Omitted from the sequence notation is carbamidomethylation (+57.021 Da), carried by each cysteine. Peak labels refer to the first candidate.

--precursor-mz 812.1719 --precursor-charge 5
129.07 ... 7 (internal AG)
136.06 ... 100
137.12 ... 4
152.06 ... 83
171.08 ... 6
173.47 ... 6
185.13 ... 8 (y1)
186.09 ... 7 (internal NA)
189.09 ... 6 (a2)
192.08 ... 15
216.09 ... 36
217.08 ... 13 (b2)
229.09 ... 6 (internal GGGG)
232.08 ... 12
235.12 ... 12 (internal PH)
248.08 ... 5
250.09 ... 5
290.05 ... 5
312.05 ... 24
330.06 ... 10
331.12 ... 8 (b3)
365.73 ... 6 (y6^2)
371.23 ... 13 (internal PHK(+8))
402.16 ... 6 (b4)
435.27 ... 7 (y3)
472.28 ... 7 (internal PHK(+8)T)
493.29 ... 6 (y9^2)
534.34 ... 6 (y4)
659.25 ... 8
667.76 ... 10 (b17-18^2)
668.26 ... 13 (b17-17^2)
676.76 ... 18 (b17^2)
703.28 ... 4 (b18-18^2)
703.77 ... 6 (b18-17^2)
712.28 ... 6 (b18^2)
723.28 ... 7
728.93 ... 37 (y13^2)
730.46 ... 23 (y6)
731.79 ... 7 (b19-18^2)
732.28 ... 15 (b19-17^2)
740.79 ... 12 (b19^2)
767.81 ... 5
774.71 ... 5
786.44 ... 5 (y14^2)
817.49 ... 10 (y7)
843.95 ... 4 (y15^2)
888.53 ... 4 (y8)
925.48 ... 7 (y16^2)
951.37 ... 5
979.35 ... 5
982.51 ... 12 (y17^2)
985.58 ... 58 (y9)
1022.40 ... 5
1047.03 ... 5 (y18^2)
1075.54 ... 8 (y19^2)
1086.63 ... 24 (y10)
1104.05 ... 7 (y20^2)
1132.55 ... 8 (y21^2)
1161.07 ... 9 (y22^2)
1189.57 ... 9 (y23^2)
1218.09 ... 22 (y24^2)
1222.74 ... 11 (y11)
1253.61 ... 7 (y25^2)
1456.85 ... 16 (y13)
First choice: TDNAGDQHGGGGGGGGGAGAAGGGGGGENYDDPHK(+8)TPASPVVHIR(+10), 0.99
Protein match: Heterogeneous nuclear ribonucleoprotein L (HNRNPL, P14866); Protein positions: 63-107; Taxon: Homo sapiens; Precursor neutral mass: 4055.823 Da

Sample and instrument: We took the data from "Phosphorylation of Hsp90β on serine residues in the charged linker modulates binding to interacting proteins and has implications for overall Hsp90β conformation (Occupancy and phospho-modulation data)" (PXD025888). Taxonomy: Homo sapiens. Analysis was carried out on Orbitrap Fusion.